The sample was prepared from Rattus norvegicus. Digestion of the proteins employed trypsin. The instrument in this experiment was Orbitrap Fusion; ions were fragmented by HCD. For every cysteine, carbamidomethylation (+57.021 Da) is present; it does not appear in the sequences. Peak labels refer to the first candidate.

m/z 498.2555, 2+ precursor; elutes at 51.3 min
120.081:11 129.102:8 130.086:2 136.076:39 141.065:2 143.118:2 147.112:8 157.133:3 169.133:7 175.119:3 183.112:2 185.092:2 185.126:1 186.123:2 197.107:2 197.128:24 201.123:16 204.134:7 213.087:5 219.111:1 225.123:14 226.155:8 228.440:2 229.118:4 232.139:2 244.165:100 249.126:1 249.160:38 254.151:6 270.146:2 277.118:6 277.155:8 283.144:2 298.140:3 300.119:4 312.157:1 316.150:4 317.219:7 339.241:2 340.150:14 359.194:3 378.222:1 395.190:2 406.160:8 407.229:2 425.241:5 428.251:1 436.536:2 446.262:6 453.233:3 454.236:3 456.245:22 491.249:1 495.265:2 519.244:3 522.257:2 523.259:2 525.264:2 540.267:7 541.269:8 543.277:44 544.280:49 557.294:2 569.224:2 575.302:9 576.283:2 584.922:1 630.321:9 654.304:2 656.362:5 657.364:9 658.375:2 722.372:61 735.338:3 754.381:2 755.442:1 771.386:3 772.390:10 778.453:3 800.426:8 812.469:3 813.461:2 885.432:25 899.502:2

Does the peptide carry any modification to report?
Yes: cyclisation to pyroglutamate on the N-terminus.

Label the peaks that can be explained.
{"147.112": "y1 +K", "244.165": "y2 +P", "359.194": "y3 +D", "456.245": "y4 +P", "543.277": "y5 +S", "656.362": "y6 +L", "771.386": "y7 +D", "225.123": "b2 +[-17.0265]-QL", "340.150": "b3 +D", "453.233": "b4 +L", "540.267": "b5 +S", "129.102": "y1-H2O", "130.086": "y1-NH3", "226.155": "y2-H2O", "525.264": "y5-H2O", "522.257": "b5-H2O", "197.128": "a2", "312.157": "a3", "425.241": "a4", "298.140": "DLS-H2O internal", "300.119": "SPD internal", "316.150": "DLS internal"}

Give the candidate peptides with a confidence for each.
1. [-17.0265]-QLDLSPDPK (secure)